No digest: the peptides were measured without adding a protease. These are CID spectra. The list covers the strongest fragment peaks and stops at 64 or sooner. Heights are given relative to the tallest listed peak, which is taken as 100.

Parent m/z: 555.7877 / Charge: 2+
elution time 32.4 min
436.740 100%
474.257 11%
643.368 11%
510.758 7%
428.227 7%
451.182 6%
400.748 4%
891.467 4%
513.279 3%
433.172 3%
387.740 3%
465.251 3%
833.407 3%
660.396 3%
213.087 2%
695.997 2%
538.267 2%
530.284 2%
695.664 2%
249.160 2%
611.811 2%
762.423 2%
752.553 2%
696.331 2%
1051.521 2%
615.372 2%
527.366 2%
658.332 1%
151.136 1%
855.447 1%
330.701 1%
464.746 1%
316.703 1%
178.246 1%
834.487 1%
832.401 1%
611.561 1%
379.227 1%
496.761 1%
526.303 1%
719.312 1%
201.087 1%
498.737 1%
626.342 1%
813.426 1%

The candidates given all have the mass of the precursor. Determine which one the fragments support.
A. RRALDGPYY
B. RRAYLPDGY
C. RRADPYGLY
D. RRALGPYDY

It is B, RRAYLPDGY. Per candidate, the matched b and y ions number 1 for A, 6 for B, 1 for C and 1 for D.

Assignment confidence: confident
Labelled peaks:
PD internal 213.087
b5^2 330.701
b6^2 379.227
b7-NH3^2 428.227
y4-H2O 433.172
b7^2 436.740
y4 451.182
b8^2 465.251
b4-NH3 530.284
b5-NH3 643.368
b5 660.396
b7-NH3 855.447